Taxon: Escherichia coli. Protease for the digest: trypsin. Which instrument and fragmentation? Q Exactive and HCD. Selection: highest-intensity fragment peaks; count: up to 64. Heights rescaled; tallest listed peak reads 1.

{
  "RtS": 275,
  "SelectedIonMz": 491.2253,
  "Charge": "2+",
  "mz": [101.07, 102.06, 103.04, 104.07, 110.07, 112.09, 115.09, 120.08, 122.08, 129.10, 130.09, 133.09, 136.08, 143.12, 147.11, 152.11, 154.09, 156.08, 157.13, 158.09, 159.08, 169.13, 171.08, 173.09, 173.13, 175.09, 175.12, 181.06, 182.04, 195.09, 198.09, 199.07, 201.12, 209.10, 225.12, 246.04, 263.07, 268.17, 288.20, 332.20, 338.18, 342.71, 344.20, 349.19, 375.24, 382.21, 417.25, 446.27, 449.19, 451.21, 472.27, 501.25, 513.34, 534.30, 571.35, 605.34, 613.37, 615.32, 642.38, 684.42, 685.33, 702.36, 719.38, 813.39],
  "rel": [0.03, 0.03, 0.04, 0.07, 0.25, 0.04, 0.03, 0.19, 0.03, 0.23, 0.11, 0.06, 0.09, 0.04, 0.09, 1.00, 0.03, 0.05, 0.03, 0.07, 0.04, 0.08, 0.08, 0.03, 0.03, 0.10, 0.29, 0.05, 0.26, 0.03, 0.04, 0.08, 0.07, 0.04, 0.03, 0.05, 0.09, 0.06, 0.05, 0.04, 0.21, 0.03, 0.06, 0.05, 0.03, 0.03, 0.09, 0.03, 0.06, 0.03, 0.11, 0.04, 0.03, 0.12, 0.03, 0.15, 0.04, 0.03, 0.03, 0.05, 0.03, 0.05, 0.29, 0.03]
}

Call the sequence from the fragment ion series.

Precursor m/z = 491.2253, charge = 2+, neutral mass = 980.436 Da.

From a start of water plus a proton (19.018), the y ions read from the C-terminal end:
y1 175.12: +156.10 = R
y2 338.18: +163.06 = Y
y? 534.30: +196.12 = a gap consistent with P + V
y? 605.34: +71.04 = A
y? 719.38: +114.04 = N
End of the y ladder to MH+: 262.06 = a gap consistent with D + M(+15.99), or M + M

Sequence with mass gaps: <262.06>NA<196.12>YR.

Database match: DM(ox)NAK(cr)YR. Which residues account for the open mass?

The gap of 262.06 is DM(ox), calculated 262.062.
The gap of 196.12 is K(cr), calculated 196.121.
Calculated mass 980.439 Da; observed 980.436 Da.

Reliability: high, 99%
Peak annotations: 112.09: immonium R-NH3 | 136.08: immonium Y | 158.09: y1-NH3 | 175.12: y1 | 199.07: b2-CH4SO | 263.07: b2 | 338.18: y2 | 382.21: int. NAK(cr) | 534.30: y3 | 605.34: y4 | 702.36: y5-NH3 | 719.38: y5